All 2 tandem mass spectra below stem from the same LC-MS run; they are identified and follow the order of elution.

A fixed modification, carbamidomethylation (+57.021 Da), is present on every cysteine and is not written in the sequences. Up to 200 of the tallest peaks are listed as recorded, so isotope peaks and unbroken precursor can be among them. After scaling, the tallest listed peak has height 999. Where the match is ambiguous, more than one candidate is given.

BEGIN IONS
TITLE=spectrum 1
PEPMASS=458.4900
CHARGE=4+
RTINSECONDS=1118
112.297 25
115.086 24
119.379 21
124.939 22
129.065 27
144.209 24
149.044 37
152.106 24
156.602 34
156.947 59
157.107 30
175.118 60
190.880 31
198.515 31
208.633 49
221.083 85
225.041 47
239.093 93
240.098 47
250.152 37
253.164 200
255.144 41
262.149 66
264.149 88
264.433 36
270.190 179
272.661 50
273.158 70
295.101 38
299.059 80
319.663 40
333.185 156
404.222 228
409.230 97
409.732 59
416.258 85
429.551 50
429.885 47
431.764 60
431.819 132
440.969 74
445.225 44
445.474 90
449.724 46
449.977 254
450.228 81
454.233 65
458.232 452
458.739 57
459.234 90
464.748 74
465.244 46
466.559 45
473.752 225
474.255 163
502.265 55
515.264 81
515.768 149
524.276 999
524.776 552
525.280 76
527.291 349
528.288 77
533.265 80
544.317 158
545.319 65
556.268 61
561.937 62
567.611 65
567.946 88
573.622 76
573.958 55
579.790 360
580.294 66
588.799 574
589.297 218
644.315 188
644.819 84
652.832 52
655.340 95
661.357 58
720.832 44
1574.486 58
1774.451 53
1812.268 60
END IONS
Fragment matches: y1 +R at 175.118, y2 +S at 262.149, y3 +A at 333.185, y4 +A at 404.222, y5 +E at 533.265, y6 +K at 661.357, y7++ +R at 409.230, y7+++ at 273.158, y8++ +E at 473.752, y9++ +T at 524.276, y10++ +E at 588.799, y11++ +Q at 652.832, b2 +LR at 270.190, b4 +EQ at 527.291, b4++ at 264.149, b5 +Q at 655.340, y1-H2O at 157.107, y8-H2O++ at 464.748, y8-NH3++ at 465.244, y9-H2O++ at 515.264, y9-NH3++ at 515.768, y10-H2O++ at 579.790, y11-NH3++ at 644.315, b2-NH3 at 253.164, b4-H2O++ at 255.144, b5-NH3++ at 319.663, precursor-NH3++++ at 454.233, y7++ isotope at 409.732, y8++ isotope at 474.255, y9++ isotope at 524.776, y9++ 2nd isotope at 525.280, y10-H2O++ isotope at 580.294, y10++ isotope at 589.297, y11-NH3++ isotope at 644.819
First choice: LREQQETERKEAASR, strong
Molecular formula: C73H127N27O28 | Taxon: Homo sapiens | Precursor neutral mass: 1829.931 Da

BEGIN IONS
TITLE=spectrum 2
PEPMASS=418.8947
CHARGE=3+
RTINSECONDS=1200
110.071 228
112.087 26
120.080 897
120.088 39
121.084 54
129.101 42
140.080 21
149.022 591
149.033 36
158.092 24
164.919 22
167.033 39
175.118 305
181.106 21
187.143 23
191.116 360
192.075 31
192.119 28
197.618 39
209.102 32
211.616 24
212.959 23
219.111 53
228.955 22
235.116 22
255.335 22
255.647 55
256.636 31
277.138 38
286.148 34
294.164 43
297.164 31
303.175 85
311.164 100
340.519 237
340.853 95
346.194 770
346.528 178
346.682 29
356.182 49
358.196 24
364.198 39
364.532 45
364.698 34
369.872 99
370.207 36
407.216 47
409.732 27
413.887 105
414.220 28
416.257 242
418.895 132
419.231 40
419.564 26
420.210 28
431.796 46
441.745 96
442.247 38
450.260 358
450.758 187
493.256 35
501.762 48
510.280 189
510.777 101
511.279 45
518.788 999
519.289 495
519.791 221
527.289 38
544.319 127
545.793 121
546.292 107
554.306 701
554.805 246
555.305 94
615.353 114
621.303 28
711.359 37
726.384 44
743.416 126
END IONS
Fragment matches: y1 +R at 175.118, y2 +Q at 303.175, y3 +L at 416.257, y4 +Q at 544.319, y5 +A at 615.353, y6 +Q at 743.416, y7++ +R at 450.260, y8++ +H at 518.788, y8+++ at 346.194, y9++ +A at 554.306, y9+++ at 369.872, b2 +FA at 219.111, b4++ +HR at 256.636, b6 +QA at 711.359, b6++ at 356.182, y1-NH3 at 158.092, y2-NH3 at 286.148, y4-NH3 at 527.289, y6-NH3 at 726.384, y7-NH3++ at 441.745, y8-NH3++ at 510.280, y9-NH3++ at 545.793, a2 at 191.116, precursor+++ at 418.895, internal-AH-CO at 181.106, internal-AH at 209.102, internal-HR at 294.164, internal-QLQ at 370.207, internal-AHRQ at 493.256, H immonium at 110.071, R-NH3 immonium at 112.087, F immonium at 120.080, F immonium isotope at 121.084, a2 isotope at 192.119, y8+++ isotope at 346.528, precursor+++ isotope at 419.231, precursor+++ 2nd isotope at 419.564, y7-NH3++ isotope at 442.247, y7++ isotope at 450.758, y8-NH3++ isotope at 510.777, y8-NH3++ 2nd isotope at 511.279, y8++ isotope at 519.289, y8++ 2nd isotope at 519.791, y9-NH3++ isotope at 546.292, y9++ isotope at 554.805, y9++ 2nd isotope at 555.305
First choice: FAHRQAQLQR, very strong
Molecular formula: C54H87N21O14 | Taxon: Homo sapiens | Precursor neutral mass: 1253.662 Da

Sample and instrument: The sample analysed here came from Homo sapiens. Peptides were produced with trypsin as the protease. Ion dissociation was performed by HCD.